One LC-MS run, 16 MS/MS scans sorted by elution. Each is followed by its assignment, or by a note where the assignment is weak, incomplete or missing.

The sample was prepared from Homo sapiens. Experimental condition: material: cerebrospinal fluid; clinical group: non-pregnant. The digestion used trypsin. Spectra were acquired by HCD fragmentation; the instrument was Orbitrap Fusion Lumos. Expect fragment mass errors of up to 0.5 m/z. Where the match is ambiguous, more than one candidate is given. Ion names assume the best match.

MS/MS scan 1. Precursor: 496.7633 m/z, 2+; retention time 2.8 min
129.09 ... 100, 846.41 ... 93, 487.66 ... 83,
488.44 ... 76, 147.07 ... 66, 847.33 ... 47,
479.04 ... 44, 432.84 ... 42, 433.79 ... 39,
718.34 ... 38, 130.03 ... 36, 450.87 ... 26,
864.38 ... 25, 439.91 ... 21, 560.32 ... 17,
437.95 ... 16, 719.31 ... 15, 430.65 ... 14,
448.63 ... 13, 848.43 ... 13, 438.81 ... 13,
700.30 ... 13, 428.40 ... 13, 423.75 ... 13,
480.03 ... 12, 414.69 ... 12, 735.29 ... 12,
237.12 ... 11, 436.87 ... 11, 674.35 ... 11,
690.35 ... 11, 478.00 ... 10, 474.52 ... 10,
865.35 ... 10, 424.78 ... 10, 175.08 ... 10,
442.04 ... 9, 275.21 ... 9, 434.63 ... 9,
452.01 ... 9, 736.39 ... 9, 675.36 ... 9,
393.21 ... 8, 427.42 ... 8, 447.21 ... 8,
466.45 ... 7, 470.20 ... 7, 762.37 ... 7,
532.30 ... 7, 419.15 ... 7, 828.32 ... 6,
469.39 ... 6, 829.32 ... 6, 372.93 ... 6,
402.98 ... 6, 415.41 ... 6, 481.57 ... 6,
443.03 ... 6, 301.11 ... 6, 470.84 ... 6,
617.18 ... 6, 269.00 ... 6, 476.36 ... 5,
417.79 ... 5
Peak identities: nothing assigned
Leading candidate: unassigned

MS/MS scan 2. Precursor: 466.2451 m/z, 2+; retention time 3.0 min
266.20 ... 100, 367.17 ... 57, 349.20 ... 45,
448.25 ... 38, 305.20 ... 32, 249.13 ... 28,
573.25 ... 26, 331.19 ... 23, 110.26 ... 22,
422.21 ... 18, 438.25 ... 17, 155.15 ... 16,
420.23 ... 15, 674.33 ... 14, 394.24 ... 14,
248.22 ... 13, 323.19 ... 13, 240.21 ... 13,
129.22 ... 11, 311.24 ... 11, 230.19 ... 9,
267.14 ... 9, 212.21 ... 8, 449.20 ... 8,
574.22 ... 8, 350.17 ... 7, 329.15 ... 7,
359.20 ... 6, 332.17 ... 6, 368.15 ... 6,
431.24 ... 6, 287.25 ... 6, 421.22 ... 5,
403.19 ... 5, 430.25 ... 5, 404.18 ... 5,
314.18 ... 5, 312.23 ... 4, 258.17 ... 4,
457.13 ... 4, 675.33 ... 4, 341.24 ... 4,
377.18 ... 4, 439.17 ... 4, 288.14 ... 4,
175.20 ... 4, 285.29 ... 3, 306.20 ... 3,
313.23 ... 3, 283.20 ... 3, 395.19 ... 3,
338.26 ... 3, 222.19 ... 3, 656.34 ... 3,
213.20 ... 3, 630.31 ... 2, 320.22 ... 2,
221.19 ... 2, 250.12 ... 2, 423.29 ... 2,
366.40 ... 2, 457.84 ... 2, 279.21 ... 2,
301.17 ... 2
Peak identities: 175.20: y1, 674.33: y6, 258.17: b2, 656.34: y6-H2O, 240.21: b2-H2O, 230.19: a2, 331.19: a3, 573.25: y5 or b5, 675.33: y6 isotope
Leading candidate: QETVDALR (70%)

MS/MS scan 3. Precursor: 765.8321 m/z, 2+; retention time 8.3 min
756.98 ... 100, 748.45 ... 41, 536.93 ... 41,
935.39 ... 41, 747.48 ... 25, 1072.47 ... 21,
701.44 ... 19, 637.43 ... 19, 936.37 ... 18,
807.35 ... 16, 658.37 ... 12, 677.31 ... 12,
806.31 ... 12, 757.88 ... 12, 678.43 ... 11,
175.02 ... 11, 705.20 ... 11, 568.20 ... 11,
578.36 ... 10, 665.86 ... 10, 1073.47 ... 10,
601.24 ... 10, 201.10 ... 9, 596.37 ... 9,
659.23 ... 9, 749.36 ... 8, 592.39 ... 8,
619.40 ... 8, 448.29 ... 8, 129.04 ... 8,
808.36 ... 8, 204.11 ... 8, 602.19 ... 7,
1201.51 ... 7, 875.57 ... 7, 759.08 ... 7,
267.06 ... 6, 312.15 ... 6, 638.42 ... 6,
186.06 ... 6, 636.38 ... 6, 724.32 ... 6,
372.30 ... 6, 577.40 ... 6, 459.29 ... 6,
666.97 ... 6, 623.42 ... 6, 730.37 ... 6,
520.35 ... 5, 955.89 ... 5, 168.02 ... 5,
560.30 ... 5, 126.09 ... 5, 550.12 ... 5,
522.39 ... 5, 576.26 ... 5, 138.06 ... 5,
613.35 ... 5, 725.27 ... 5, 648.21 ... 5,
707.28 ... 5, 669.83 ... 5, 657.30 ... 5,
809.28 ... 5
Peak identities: 175.02: y1, 448.29: y3, 577.40: y4, 807.35: y6, 935.39: y7, 1072.47: y8, 536.93: y8++, 1201.51: y9, 601.24: y9++, 665.86: y10++, 701.44: y11++, 201.10: b2, 596.37: b5, 724.32: b6, 560.30: y4-NH3, 592.39: y9-H2O++, 312.15: b3-H2O, 578.36: b5-H2O, 707.28: b6-NH3, 568.20: a5, 756.98: precursor-H2O++, 808.36: y6 isotope, 1073.47: y8 isotope
Leading candidate: EAEEHQETQ(deam)C(cam)LR (70%); EAEEHQ(deam)ETQC(cam)LR (20%)
Localization is not certain.

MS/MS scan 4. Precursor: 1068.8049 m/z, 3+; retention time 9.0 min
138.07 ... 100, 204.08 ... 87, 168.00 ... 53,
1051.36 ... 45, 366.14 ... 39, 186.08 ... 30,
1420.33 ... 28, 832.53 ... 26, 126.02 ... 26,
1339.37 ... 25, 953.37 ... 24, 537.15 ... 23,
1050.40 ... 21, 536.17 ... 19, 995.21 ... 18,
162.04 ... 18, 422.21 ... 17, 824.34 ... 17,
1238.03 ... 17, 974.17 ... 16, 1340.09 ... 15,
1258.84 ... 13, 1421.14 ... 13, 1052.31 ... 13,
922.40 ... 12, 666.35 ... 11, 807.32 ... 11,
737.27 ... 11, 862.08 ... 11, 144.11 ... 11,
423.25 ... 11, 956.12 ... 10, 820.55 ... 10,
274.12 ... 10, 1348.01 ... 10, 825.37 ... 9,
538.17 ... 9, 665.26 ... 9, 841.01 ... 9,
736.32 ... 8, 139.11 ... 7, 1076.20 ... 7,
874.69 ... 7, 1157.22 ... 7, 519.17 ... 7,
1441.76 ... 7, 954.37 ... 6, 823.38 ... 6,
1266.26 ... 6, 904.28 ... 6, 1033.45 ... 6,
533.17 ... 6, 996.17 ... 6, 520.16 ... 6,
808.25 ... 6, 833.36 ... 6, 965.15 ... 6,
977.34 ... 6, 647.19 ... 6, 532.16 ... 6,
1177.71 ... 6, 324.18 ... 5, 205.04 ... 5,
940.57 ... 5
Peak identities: 138.07: y2++, 532.16: y4, 647.19: y5, 324.18: y5++, 807.32: y6, 737.27: b13++, 824.34: b15++, 977.34: y16-H2O++, 274.12: a3, 808.25: y6 isotope
Leading candidate: SVDVTLMPIDC(cam)ELSSWSSWTTC(cam)DPC(cam)QK via the M+2 peak (25%); FGPRGDGSLSC(cam)NTEIGVGVSRSSC(cam)C(cam)C(cam)SLGK (10%)
Different peptides fit this precursor.

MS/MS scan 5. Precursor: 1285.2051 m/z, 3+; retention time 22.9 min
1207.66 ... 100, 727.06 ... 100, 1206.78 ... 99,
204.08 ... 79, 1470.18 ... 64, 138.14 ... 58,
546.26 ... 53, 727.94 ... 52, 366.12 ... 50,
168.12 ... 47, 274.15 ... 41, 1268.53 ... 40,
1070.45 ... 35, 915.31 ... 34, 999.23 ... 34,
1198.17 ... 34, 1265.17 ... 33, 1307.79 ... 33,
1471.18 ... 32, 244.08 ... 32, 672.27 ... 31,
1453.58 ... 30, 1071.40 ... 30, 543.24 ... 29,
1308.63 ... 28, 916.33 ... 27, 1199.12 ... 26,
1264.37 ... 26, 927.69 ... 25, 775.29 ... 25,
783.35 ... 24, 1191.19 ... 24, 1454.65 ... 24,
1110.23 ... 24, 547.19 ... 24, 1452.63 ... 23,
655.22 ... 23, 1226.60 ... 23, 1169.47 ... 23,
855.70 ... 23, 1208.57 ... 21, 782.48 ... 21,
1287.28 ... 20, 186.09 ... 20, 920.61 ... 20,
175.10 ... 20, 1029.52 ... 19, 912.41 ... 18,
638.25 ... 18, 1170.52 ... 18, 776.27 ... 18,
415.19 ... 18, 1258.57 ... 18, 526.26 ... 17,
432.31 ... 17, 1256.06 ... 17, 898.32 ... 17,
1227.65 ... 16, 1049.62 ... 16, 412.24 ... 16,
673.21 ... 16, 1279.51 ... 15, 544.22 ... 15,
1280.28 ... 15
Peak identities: 175.10: y1, 432.31: y3, 546.26: y4, 775.29: y6, 912.41: y7, 1070.45: y9, 1169.47: y10, 1452.63: y13, 727.06: y13++, 1206.78: y21++, 1264.37: y22++, 1307.79: y23++, 244.08: b2, 415.19: b4, 543.24: b5, 672.27: b6, 915.31: b8, 526.26: b5-NH3, 655.22: b6-NH3, 783.35: b7-NH3, 898.32: b8-NH3, 547.19: y4 isotope, 673.21: b6 isotope, 1170.52: y10 isotope
Leading candidate: DQGNQEQDPNISN(deam)GEEEEEKEPGEVGTHNDNQER via the M+1 peak (50%); DQGNQEQDPNISN(deam)GEEEEEKEPGEVGTHNDN(deam)QER (10%); DQGNQEQDPNISN(deam)GEEEEEKEPGEVGTHN(deam)DNQER (10%); DQGNQEQDPNISNGEEEEEKEPGEVGTHNDN(deam)QER via the M+1 peak (5%)

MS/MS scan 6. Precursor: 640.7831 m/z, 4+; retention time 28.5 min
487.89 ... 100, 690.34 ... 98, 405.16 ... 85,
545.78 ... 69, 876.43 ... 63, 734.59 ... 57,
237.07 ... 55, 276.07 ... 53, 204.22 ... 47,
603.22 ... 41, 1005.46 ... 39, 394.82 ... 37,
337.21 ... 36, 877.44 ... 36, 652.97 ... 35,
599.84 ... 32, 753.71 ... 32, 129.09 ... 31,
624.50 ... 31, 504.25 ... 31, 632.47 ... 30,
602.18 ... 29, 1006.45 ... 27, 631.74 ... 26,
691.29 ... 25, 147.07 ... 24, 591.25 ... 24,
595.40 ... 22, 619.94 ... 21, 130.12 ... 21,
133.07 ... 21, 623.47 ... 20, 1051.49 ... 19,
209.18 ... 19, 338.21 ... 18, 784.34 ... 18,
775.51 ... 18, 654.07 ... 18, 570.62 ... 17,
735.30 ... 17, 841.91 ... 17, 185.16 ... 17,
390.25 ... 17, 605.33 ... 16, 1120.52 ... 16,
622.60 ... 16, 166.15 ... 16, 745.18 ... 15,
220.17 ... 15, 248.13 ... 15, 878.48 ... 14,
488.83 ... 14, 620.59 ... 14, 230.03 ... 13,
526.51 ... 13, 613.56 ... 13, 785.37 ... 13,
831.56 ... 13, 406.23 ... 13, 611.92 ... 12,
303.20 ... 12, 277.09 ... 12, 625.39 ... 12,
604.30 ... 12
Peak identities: 147.07: y1, 204.22: y2, 487.89: y8++, 690.34: y12++, 876.43: y16++, 405.16: b6++, 591.25: b10++, 129.09: y1-H2O, 230.03: a2
Leading candidate: KELFYKADGESC(cam)SASMMYQ(deam)EGK (35%)

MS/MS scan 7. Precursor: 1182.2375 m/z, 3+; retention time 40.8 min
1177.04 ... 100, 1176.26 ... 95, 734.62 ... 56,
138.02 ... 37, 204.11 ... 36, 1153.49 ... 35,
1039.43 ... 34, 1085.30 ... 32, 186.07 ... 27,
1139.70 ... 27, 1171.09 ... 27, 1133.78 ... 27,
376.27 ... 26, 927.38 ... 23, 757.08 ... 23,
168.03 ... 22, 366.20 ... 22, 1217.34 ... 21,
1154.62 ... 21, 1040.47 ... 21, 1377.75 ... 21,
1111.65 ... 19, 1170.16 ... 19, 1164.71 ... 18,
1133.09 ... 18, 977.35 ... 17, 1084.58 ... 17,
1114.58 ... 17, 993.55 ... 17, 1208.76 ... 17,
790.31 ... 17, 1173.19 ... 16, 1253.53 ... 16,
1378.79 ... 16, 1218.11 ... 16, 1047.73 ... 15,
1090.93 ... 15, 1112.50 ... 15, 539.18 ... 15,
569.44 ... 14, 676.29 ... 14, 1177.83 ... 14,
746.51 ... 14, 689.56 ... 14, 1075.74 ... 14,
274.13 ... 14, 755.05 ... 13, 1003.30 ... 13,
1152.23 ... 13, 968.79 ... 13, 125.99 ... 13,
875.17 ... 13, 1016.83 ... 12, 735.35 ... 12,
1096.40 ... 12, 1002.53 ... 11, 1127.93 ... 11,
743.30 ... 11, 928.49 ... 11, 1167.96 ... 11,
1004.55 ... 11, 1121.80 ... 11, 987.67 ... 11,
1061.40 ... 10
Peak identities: 138.02: y2++, 376.27: y3, 539.18: y4, 676.29: y5, 790.31: y6, 927.38: y7, 1111.65: y9, 1377.75: y11, 689.56: y11++, 755.05: y12++, 1016.83: y17++, 1084.58: b19++, 1153.49: b20++, 1075.74: b19-H2O++, 1208.76: b21-H2O++, 1176.26: precursor-H2O+++, 928.49: y7 isotope, 1112.50: y9 isotope, 1378.79: y11 isotope
Leading candidate: LTVDKSRWQEGNVFSCSVMHEALHNHYTQK (90%)

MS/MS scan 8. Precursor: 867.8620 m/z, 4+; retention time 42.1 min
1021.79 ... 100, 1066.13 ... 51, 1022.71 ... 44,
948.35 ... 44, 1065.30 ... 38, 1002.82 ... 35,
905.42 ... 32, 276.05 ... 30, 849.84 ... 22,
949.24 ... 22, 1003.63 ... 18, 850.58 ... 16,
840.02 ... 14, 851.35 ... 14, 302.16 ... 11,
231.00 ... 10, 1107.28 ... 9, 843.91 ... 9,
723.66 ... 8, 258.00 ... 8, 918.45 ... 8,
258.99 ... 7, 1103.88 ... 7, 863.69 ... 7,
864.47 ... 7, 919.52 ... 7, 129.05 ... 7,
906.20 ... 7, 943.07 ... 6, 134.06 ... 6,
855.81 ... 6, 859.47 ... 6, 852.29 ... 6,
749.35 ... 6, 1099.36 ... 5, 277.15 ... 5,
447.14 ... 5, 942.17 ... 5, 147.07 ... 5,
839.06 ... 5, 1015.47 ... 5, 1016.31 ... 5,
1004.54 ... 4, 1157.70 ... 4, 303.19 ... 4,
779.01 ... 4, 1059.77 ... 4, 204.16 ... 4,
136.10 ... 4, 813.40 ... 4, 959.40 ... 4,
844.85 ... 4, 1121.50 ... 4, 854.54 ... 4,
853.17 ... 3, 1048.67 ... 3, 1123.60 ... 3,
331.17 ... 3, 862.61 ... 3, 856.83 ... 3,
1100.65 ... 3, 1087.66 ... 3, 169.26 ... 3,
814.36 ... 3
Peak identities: 147.07: y1, 749.35: y6, 918.45: y15++, 905.42: y23+++, 1002.82: y25+++, 1021.79: y26+++, 447.14: b4-NH3, 1107.28: a9, 276.05: y2 or b2, 948.35: b16++ or y24+++, 1065.30: y27+++ or b27+++, 136.10: Imm-Y
Leading candidate: C(cam)N(deam)MGYEYSERGDAVC(cam)TESGWRPLPSC(cam)EEK (85%)

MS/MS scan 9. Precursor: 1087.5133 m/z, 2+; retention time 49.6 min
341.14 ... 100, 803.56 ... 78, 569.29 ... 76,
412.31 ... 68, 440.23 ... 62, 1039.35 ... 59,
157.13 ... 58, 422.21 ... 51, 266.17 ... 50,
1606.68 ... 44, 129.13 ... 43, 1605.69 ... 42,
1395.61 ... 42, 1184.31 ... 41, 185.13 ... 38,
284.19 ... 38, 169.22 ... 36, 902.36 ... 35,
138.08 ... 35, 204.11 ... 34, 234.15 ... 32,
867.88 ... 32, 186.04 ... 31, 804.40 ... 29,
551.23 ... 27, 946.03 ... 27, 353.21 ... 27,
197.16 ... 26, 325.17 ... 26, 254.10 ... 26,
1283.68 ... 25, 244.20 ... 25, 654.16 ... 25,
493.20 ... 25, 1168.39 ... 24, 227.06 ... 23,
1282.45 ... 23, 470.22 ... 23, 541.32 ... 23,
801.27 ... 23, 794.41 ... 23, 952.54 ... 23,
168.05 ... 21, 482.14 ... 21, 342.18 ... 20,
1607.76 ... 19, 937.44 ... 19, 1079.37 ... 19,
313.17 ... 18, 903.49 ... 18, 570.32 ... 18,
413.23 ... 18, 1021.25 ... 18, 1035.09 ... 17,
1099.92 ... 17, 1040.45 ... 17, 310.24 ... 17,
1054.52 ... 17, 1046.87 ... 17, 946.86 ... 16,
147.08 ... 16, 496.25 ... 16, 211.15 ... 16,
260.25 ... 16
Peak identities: 147.08: y1, 234.15: y2, 422.21: y4, 493.20: y5, 1282.45: y11, 1395.61: y12, 1605.69: y14, 803.56: y14++, 867.88: y15++, 946.03: y17++, 185.13: b2, 284.19: b3, 341.14: b4, 440.23: b5, 569.29: b6, 129.13: y1-H2O, 794.41: y14-H2O++, 1035.09: y19-H2O++, 168.05: b2-NH3, 266.17: b3-H2O, 551.23: b6-H2O, 157.13: a2, 313.17: a4, 412.31: a5, 541.32: a6, 570.32: b6 isotope, 1606.68: y14 isotope
Leading candidate: SPVGVQ(deam)PILN(deam)EHTFC(cam)AGMSK (25%)

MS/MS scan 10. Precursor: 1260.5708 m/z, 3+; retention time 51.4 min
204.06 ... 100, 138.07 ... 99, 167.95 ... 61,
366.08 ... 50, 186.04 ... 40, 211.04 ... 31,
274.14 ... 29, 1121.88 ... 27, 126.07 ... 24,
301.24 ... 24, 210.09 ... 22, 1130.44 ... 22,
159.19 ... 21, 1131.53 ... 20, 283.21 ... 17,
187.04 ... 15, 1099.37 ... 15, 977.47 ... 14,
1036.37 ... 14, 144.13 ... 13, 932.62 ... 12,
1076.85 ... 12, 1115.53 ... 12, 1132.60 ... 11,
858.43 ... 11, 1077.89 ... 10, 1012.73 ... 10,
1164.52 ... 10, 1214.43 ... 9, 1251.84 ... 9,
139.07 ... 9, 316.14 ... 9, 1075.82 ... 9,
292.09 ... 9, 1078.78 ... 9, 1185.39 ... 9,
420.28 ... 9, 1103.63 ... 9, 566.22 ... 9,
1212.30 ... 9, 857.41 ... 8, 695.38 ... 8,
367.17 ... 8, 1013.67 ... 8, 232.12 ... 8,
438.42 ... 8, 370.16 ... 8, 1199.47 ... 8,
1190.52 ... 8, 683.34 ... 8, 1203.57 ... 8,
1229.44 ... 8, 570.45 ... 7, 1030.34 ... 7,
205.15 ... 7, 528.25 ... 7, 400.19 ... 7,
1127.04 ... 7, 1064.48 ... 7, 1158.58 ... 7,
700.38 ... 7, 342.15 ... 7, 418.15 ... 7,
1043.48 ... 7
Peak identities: 204.06: y2, 301.24: y3, 566.22: y5, 857.41: y7, 1130.44: y9, 1229.44: y10, 274.14: b3, 418.15: b5, 700.38: b8, 186.04: y2-H2O, 283.21: y3-H2O, 400.19: b5-H2O, 683.34: b8-NH3, 420.28: y4-H2O or y7-H2O++
Leading candidate: SVSGSPGQSVTISC(cam)TGTSSDVGGYN(deam)YVSWYQQHPGK via the M+1 peak (50%); SVSGSPGQSVTISC(cam)TGTSSDVGGYNYVSWYQ(deam)QHPGK via the M+1 peak (35%)

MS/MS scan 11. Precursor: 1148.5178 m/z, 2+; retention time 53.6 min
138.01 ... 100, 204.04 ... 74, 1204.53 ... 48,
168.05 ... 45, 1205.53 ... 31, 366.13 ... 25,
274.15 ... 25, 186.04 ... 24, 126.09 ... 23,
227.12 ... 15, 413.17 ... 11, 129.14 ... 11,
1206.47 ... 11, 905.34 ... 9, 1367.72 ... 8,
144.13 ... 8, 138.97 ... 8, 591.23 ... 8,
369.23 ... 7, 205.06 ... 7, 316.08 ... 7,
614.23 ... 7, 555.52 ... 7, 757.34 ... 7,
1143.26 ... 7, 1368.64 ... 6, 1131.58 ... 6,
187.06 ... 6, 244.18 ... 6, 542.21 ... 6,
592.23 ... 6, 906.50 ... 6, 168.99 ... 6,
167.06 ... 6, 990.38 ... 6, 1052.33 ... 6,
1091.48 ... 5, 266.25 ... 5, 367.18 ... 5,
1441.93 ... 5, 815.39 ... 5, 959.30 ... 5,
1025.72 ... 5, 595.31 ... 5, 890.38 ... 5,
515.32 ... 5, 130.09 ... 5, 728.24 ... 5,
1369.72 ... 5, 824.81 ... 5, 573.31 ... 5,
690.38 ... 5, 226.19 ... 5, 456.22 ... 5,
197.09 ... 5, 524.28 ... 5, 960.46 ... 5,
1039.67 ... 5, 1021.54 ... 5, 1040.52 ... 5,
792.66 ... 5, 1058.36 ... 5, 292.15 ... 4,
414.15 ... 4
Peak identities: 591.23: y5, 690.38: y6, 905.34: y8, 1204.53: y11, 1367.72: y12, 187.06: b2, 316.08: b3, 413.17: b4, 542.21: b5, 728.24: b6, 815.39: b7, 1091.48: b9, 129.14: y1-H2O, 573.31: y5-H2O, 524.28: b5-H2O, 414.15: b4 isotope, 906.50: y8 isotope, 1205.53: y11 isotope, 1368.64: y12 isotope
Leading candidate: ADEPQ(deam)WSLYPSDSQVSEEVK via the M+1 peak (90%)

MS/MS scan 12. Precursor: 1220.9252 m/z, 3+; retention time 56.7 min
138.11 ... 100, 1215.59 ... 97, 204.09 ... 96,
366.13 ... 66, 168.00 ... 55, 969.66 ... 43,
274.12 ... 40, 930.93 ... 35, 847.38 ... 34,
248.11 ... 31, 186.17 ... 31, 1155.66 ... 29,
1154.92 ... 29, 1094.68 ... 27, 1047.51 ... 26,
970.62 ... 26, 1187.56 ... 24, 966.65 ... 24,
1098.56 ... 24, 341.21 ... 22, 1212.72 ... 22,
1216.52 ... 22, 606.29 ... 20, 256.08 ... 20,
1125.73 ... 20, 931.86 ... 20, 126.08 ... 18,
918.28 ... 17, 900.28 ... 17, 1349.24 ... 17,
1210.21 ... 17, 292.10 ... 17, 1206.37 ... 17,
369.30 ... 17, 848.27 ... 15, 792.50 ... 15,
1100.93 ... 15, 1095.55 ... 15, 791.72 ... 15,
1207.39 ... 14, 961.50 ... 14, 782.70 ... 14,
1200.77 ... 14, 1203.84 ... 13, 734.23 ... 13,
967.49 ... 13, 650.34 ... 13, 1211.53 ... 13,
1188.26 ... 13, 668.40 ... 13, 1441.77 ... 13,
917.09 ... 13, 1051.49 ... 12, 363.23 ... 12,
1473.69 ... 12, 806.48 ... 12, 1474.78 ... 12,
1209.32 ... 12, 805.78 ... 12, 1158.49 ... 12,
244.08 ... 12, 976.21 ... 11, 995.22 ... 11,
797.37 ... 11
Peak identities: 248.11: y2, 363.23: y3, 606.29: y5, 734.23: y6, 847.38: y7, 1047.51: y9, 969.66: y17++, 1094.68: y19++, 1154.92: y30+++, 1187.56: y31+++, 256.08: b3, 369.30: b4, 668.40: b6, 1158.49: b10, 1473.69: b13, 805.78: b14++, 930.93: b16++, 966.65: b17++, 995.22: b18++, 650.34: b6-H2O, 1349.24: b24-H2O++, 341.21: a4, 848.27: y7 isotope, 1474.78: b13 isotope
Leading candidate: TPGIWLLHCHVTDHIHAGMETTYTVLQNEDTK (99%)

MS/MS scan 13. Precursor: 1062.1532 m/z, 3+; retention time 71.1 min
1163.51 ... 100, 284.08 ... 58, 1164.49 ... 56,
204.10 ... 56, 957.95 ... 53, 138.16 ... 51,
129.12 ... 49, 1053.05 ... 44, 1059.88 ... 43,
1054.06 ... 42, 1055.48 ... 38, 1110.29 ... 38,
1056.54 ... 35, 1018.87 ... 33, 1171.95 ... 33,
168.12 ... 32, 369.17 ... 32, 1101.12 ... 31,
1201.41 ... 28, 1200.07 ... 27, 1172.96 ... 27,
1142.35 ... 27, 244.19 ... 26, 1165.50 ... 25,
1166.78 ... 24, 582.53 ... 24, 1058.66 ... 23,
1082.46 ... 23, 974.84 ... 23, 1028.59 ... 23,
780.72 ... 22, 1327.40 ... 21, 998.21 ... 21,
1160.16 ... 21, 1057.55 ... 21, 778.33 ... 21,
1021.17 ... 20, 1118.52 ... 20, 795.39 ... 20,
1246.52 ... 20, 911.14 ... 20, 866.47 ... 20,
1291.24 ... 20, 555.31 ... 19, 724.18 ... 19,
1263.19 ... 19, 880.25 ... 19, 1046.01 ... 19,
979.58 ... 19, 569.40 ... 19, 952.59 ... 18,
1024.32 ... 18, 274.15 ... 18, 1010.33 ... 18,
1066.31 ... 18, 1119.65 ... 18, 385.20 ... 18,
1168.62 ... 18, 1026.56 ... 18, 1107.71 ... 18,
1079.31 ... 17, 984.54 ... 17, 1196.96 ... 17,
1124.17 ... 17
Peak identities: nothing assigned
Leading candidate: no reliable match

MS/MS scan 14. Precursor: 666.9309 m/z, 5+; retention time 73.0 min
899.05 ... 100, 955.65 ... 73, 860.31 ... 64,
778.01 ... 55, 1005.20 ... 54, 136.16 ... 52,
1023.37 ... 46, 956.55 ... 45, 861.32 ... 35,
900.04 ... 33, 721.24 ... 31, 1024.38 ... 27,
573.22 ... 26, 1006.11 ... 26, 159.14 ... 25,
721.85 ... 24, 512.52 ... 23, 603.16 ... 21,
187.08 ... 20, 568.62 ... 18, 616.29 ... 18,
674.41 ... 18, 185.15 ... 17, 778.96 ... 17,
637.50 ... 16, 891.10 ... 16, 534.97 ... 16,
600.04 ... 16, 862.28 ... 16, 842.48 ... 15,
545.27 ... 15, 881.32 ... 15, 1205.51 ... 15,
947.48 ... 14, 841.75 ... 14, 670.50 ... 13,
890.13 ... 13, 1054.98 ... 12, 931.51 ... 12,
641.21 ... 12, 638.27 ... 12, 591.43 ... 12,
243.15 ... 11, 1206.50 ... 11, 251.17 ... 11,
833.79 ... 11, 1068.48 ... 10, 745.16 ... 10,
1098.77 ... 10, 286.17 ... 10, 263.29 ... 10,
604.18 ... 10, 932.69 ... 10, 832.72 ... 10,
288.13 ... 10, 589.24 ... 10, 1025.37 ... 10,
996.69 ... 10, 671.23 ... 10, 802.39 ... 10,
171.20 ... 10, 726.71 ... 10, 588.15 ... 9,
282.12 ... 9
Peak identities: 573.22: y5, 674.41: y6, 802.39: y7, 931.51: y8, 1068.48: y9, 534.97: y9++, 591.43: y10++, 899.05: y15++, 955.65: y16++, 1005.20: y17++, 288.13: b2, 545.27: b4, 616.29: b5, 745.16: b6, 860.31: b7, 1023.37: b8, 1205.51: b10-H2O, 136.16: Imm-Y, 861.32: b7 isotope, 1024.38: b8 isotope
Leading candidate: RMPC(cam)AEDYLSVVLNQ(deam)LC(cam)VLHEKTPVSDR (25%); RMPC(cam)AEDYLSVVLN(deam)QLC(cam)VLHEKTPVSDR (20%)
Localization is not certain.

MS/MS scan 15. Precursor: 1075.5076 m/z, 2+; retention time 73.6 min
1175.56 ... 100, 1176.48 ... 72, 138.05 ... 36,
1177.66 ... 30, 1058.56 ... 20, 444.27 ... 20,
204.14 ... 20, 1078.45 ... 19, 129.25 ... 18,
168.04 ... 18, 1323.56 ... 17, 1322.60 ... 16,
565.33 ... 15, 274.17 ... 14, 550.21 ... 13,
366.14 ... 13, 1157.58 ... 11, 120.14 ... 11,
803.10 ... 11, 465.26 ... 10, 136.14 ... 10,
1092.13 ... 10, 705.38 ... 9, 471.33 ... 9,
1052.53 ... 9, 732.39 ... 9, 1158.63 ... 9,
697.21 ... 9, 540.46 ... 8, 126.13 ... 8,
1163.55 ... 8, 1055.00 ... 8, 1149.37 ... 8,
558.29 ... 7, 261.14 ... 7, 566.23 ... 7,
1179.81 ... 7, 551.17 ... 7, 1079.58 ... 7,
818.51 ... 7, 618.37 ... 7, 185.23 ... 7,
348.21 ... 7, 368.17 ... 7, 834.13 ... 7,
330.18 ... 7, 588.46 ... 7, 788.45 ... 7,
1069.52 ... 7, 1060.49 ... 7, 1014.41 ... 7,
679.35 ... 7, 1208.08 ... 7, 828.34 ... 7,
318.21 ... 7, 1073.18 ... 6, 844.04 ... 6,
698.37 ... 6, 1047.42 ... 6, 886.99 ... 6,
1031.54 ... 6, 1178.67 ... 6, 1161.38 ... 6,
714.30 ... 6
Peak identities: 444.27: y4, 618.37: y6, 705.38: y7, 818.51: y8, 1078.45: y10, 1175.56: y11, 588.46: y11++, 1322.60: y12, 261.14: b2, 348.21: b3, 828.34: b7, 1060.49: y10-H2O, 1157.58: y11-H2O, 550.21: b5-H2O, 697.21: b6-H2O, 120.14: Imm-F, 136.14: Imm-Y, 1079.58: y10 isotope, 1158.63: y11-H2O isotope, 1176.48: y11 isotope
Leading candidate: Q(deam)MSYGFLFPPYLSSSPEAK (99%)

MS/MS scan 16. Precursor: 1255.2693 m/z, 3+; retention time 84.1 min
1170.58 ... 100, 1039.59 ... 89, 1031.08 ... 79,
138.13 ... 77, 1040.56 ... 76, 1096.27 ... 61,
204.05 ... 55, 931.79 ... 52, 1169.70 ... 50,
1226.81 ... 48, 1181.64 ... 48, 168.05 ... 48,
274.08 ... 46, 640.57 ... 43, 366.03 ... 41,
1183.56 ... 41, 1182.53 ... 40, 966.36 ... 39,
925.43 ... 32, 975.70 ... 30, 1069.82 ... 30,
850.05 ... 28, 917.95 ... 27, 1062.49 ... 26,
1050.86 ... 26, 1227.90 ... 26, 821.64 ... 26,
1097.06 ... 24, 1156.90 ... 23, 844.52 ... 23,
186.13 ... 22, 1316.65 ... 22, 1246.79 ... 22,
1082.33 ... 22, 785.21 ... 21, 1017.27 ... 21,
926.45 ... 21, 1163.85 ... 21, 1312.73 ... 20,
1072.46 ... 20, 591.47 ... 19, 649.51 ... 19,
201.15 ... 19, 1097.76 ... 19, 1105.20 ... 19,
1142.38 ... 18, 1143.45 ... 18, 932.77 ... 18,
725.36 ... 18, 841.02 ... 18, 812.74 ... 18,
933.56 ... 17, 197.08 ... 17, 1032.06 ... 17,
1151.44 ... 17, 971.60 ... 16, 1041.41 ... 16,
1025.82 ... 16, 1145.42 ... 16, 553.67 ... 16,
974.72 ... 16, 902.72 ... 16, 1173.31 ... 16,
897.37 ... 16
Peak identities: nothing assigned
Leading candidate: no peptide assigned